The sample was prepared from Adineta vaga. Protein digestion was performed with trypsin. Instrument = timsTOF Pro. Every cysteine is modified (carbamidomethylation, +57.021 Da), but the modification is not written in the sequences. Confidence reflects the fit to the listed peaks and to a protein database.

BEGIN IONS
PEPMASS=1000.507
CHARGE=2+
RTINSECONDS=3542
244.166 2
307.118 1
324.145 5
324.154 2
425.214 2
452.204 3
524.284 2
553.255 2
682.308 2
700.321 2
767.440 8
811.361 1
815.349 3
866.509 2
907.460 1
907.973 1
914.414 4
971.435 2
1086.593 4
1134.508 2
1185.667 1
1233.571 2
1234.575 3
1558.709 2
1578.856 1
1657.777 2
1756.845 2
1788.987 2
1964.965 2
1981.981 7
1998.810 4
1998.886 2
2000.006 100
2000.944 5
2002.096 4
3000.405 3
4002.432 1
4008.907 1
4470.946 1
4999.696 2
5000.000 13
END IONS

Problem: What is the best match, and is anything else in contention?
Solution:
1. WHQTFDVGYVPNNVVPK [almost certain]

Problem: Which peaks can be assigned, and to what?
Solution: {"244.17": "y(2)", "767.44": "y(7)", "866.51": "y(8)", "1086.59": "y(10)", "1185.67": "y(11)", "907.46": "y(16)++", "324.15": "b(2)", "452.20": "b(3)", "553.26": "b(4)", "700.32": "b(5)", "815.35": "b(6)", "914.41": "b(7)", "971.44": "b(8)", "1134.51": "b(9)", "1233.57": "b(10)", "1558.71": "b(13)", "1657.78": "b(14)", "1756.85": "b(15)", "682.31": "b(5)-H2O", "2000.01": "p", "425.21": "internal VPNN", "524.28": "internal PNNVV"}

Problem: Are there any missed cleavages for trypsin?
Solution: Count: 0.

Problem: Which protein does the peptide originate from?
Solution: Sialate O-acetylesterase domain-containing protein (EDS130_LOCUS18869, A0A814MG11, Adineta ricciae), residues 345 to 361 (not unique: other genes encoding it, 7).

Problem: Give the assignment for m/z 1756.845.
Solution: The ion at m/z 1756.845 is b(15), corresponding to the first 15 residues (WHQTFDVGYVPNNVV), charge 1+.

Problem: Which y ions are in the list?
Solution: y2, y7, y8, y10, y11 and y16.